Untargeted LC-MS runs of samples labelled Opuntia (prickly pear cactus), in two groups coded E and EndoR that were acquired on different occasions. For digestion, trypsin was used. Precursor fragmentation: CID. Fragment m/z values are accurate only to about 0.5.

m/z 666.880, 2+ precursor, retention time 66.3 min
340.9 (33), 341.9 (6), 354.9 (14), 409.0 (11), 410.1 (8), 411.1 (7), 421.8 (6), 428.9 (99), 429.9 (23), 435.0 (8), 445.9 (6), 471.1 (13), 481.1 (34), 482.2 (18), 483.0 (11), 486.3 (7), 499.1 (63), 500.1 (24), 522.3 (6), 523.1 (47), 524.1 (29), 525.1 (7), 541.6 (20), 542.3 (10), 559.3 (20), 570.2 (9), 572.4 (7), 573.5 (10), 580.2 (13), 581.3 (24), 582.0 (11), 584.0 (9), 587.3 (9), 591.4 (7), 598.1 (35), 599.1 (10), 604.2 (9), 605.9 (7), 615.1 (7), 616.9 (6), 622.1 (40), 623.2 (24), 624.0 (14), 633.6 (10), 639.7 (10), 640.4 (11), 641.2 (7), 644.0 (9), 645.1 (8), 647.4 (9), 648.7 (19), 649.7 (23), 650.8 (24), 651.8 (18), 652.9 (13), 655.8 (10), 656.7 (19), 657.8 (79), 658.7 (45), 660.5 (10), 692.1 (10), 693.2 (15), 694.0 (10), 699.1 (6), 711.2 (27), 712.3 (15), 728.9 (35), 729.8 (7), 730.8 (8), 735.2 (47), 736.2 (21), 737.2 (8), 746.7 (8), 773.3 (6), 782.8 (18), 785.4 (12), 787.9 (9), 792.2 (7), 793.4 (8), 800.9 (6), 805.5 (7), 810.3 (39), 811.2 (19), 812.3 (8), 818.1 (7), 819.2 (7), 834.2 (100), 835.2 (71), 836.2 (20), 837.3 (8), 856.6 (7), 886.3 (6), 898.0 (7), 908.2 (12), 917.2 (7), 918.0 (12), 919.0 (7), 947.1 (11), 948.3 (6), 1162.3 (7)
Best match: GINTLVLVNDFK
Probability correct: 99%
Modified residues: none
Formula: C61H101N15O18
Theoretical neutral mass: 1331.7449 Da
Intensity explained: 38%
Bonds covered: 5 of 11
Measured neutral mass: 1331.745 Da
Residues the ladder does not order: G1-L5, D10-K12
Peak assignments: 834.2: y7, 657.8: precursor-H2O++, 499.1: b5, 523.1: y4, 735.2: y6, 622.1: y5, 810.3: b8, 598.1: b6, 481.1: b5-H2O, 711.2: b7, 500.1: b5 isotope, 736.2: y6 isotope, 811.2: b8 isotope, 693.2: b7-H2O, 712.3: b7 isotope, 580.2: b6-H2O, 471.1: a5, 409.0: y3, 599.1: b6 isotope, 570.2: a6, 793.4: b8-NH3, 792.2: b8-H2O